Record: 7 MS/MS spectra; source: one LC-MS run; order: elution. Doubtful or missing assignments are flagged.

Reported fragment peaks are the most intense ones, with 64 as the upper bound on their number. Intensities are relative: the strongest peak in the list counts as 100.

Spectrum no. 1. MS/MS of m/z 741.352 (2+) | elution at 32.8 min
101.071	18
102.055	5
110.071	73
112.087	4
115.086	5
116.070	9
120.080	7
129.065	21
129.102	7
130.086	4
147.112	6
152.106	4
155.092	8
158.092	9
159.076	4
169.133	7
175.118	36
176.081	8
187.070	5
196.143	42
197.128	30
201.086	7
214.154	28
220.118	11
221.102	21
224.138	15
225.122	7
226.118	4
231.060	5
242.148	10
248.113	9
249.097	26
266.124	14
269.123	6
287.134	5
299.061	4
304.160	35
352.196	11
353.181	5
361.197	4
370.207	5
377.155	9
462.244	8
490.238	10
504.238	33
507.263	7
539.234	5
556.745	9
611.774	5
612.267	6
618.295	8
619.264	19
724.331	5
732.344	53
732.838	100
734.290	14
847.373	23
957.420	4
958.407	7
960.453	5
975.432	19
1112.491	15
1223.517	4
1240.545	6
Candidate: QIQHQLDDAEER (0.99)
Peaks accounted for: [(175.12, "y1"), (304.16, "y2"), (504.24, "y4"), (619.26, "y5"), (734.29, "y6"), (847.37, "y7"), (975.43, "y8"), (1112.49, "y9"), (556.75, "y9²⁺"), (1240.55, "y10"), (242.15, "b2"), (370.21, "b3"), (507.26, "b4"), (158.09, "y1-NH3"), (287.13, "y2-NH3"), (957.42, "y8-H2O"), (958.41, "y8-NH3"), (1223.52, "y10-NH3"), (611.77, "y10-H2O²⁺"), (612.27, "y10-NH3²⁺"), (224.14, "b2-H2O"), (225.12, "b2-NH3"), (352.20, "b3-H2O"), (353.18, "b3-NH3"), (490.24, "b4-NH3"), (618.30, "b5-NH3"), (960.45, "b8-H2O"), (101.07, "a1"), (214.15, "a2"), (732.34, "precursor-H2O²⁺"), (732.84, "precursor-NH3²⁺"), (159.08, "internal-DA-CO"), (187.07, "internal-DA"), (201.09, "internal-AE"), (231.06, "internal-DD"), (266.12, "internal-QH"), (102.06, "imm E"), (110.07, "imm H"), (112.09, "imm R-NH3")]

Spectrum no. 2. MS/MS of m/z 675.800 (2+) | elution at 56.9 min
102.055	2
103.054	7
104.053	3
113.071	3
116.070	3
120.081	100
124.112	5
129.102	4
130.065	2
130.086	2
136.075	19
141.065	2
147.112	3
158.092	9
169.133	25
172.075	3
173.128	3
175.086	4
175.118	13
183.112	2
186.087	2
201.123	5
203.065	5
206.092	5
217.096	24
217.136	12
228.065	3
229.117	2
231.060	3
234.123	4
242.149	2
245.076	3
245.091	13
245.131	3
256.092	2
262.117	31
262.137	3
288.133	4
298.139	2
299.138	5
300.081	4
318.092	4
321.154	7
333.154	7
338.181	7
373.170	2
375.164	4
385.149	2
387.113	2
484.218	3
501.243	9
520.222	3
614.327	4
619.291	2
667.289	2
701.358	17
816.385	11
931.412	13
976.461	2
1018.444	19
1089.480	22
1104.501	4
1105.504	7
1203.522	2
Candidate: FNASDDSLYYR (0.99)
Peaks accounted for: [(175.12, "y1"), (338.18, "y2"), (501.24, "y3"), (614.33, "y4"), (701.36, "y5"), (816.39, "y6"), (931.41, "y7"), (1018.44, "y8"), (1089.48, "y9"), (1203.52, "y10"), (262.12, "b2"), (333.15, "b3"), (158.09, "y1-NH3"), (321.15, "y2-NH3"), (484.22, "y3-NH3"), (245.09, "b2-NH3"), (234.12, "a2"), (667.29, "precursor-NH3²⁺"), (173.13, "internal-SL-CO"), (183.11, "internal-SL-H2O"), (186.09, "internal-NA"), (201.12, "internal-SL"), (203.07, "internal-SD"), (231.06, "internal-DD"), (300.08, "internal-SDD-H2O"), (318.09, "internal-SDD"), (120.08, "imm F"), (136.08, "imm Y")]

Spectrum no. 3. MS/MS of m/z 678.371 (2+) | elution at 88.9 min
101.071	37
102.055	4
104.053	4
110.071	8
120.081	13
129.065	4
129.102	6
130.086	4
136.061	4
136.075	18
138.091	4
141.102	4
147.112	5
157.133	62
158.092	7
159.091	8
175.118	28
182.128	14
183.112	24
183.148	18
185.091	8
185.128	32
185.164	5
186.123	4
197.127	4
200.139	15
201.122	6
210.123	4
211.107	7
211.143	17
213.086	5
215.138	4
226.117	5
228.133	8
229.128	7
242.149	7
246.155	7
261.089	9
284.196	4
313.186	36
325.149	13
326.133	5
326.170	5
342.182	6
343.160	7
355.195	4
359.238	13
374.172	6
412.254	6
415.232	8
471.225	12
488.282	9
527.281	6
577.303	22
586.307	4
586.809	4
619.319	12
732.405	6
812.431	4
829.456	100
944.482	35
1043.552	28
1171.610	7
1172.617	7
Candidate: AIQVDPLMEIAR (0.99)
Peaks accounted for: [(175.12, "y1"), (246.16, "y2"), (359.24, "y3"), (488.28, "y4"), (619.32, "y5"), (732.41, "y6"), (829.46, "y7"), (415.23, "y7²⁺"), (944.48, "y8"), (1043.55, "y9"), (1171.61, "y10"), (586.31, "y10²⁺"), (185.13, "b2"), (313.19, "b3"), (412.25, "b4"), (527.28, "b5"), (158.09, "y1-NH3"), (229.13, "y2-NH3"), (812.43, "y7-NH3"), (577.30, "y10-H2O²⁺"), (157.13, "a2"), (183.15, "internal-PL-CO"), (185.09, "internal-DP-CO"), (200.14, "internal-QV-CO"), (211.14, "internal-PL"), (213.09, "internal-DP"), (228.13, "internal-QV"), (242.15, "internal-IQ"), (261.09, "internal-ME"), (326.17, "internal-DPL"), (342.18, "internal-PLM"), (343.16, "internal-QVD"), (374.17, "internal-LME"), (471.23, "internal-PLME"), (101.07, "imm Q"), (102.06, "imm E"), (104.05, "imm M"), (586.81, "y10²⁺ 13C"), (1172.62, "y10 13C")]

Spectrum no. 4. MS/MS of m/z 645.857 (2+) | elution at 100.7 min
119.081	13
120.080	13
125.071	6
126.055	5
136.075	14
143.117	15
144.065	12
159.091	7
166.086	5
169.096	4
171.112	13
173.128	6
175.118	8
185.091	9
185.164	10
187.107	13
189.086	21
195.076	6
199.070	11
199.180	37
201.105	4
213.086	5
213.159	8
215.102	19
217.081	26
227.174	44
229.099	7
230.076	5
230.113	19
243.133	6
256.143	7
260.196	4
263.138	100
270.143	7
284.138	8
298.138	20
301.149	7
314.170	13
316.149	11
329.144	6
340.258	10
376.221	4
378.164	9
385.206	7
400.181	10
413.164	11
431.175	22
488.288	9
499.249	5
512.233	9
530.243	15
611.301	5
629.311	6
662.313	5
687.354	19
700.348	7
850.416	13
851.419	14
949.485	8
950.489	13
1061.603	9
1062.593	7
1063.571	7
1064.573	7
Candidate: TQALELFPMLK (0.90)
Peaks accounted for: [(260.20, "y2"), (488.29, "y4"), (1061.60, "y9"), (230.11, "b2"), (301.15, "b3"), (213.09, "b2-NH3"), (120.08, "imm F")]
Probable second peptide in the scan: LLIVYPWTQR (2+), giving y1 175.12, b2 227.17, b3 340.26, y5 687.35, y6 850.42, y7 949.49

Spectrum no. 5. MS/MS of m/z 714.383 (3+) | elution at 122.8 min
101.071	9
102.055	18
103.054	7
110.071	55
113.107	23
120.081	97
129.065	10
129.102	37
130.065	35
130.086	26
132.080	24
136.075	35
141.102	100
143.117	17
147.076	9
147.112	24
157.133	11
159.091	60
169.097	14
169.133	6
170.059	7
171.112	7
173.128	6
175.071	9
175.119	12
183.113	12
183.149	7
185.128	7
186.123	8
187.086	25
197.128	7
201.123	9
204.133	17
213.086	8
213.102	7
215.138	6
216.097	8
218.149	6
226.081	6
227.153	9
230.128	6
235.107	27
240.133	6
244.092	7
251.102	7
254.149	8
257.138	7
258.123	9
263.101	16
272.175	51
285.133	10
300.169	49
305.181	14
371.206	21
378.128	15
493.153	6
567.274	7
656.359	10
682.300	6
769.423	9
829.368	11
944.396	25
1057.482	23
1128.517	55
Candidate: SSSQTIHFLNEELRPAIAK (0.60)
Peaks accounted for: [(147.11, "y1"), (218.15, "y2"), (769.42, "y13²⁺"), (656.36, "y17³⁺"), (175.07, "b2"), (129.10, "y1-H2O"), (130.09, "y1-NH3"), (201.12, "y2-NH3"), (244.09, "b3-H2O"), (147.08, "a2"), (101.07, "imm Q"), (102.06, "imm E"), (110.07, "imm H"), (120.08, "imm F")]

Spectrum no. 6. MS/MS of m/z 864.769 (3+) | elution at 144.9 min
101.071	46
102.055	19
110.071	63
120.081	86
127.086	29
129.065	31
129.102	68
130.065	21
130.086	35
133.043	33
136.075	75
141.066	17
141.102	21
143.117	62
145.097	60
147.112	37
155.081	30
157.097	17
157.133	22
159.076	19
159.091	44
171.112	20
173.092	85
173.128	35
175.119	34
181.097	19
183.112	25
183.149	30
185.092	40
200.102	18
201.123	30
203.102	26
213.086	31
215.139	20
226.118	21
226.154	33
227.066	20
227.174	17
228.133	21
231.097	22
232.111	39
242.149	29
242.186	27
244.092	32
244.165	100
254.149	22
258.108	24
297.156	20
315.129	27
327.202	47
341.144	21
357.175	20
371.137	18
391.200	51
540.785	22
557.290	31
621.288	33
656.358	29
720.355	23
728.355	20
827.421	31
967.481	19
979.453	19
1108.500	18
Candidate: TALQDAAGVASLLATTEC[Carbamidomethyl]VVTEM[Oxidation]PK (0.90)
Peaks accounted for: [(147.11, "y1"), (244.17, "y2"), (391.20, "y3"), (621.29, "y5"), (720.36, "y6"), (979.45, "y8"), (1108.50, "y9"), (173.09, "b2"), (728.36, "b8"), (827.42, "b9"), (129.10, "y1-H2O"), (130.09, "y1-NH3"), (226.15, "y2-H2O"), (327.20, "y3-CH4SO"), (557.29, "y5-CH4SO"), (656.36, "y6-CH4SO"), (155.08, "b2-H2O"), (967.48, "b11-H2O"), (145.10, "a2"), (200.10, "internal-AAG"), (228.13, "internal-AGV"), (258.11, "internal-DAA"), (315.13, "internal-QDA"), (357.18, "internal-LQD"), (101.07, "imm Q"), (102.06, "imm E"), (133.04, "imm C(cam)")]

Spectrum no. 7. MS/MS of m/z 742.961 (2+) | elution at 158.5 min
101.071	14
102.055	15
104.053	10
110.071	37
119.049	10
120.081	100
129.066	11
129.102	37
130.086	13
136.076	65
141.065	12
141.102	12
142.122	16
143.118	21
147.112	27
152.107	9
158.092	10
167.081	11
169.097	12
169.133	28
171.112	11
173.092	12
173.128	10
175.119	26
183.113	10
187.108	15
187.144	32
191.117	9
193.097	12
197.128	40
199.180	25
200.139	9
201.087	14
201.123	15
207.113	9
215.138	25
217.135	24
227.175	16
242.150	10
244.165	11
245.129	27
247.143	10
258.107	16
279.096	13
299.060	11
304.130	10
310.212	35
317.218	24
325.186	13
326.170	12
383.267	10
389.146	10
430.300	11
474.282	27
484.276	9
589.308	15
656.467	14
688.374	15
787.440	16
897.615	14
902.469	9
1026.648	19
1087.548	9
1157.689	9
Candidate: LTLMEQILLLGLK (0.99)
Peaks accounted for: [(147.11, "y1"), (317.22, "y3"), (430.30, "y4"), (656.47, "y6"), (897.62, "y8"), (1026.65, "y9"), (1157.69, "y10"), (215.14, "b2"), (129.10, "y1-H2O"), (130.09, "y1-NH3"), (197.13, "b2-H2O"), (310.21, "b3-H2O"), (187.14, "a2"), (389.15, "internal-MEQ"), (484.28, "internal-EQIL"), (101.07, "imm Q"), (102.06, "imm E"), (104.05, "imm M")]

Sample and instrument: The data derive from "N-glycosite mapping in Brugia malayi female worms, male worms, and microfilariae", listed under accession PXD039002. The origin of the sample is Brugia malayi. Conditions of this sample: material: microfilariae; time: microfilariae; treatment: PNGase F deglycosylation in 18O water; extract: total tryptic peptides (no enrichment). enzyme=trypsin. The instrument in this experiment was Q Exactive; ions were fragmented by HCD.